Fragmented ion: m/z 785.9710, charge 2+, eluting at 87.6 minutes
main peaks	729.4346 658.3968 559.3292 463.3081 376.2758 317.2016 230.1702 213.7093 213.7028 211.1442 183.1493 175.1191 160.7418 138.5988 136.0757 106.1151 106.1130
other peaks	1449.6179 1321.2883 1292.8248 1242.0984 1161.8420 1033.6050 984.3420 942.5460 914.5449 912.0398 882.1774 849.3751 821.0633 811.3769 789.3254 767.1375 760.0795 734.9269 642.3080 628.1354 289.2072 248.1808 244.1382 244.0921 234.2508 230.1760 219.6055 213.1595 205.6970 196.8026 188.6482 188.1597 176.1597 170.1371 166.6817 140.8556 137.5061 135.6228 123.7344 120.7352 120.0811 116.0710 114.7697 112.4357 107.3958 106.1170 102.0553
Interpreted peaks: 102.0553 Imm-E, 175.1191 y_1, 230.1702 tag ion, 289.2072 a_1, 317.2016 b_1, 559.3292 b_3, 658.3968 b_4, 729.4346 b_5, 914.5449 a_7, 942.5460 b_7
Sequence: (+229.16)-SLEVAVNEIVLR
Match confidence: 99%
Molecular formula: C67[13C]4H124N17[15N]O21
Calculated monoisotopic mass: 1569.9293 Da
Precursor mass error: -1.2 ppm
Bond coverage: 6 of 11
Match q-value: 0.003
Observed mass: 1569.927 Da

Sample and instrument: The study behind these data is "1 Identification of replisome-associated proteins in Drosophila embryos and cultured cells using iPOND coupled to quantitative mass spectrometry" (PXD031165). organism=Drosophila melanogaster. Digestion: trypsin. Fragmentation technique: HCD.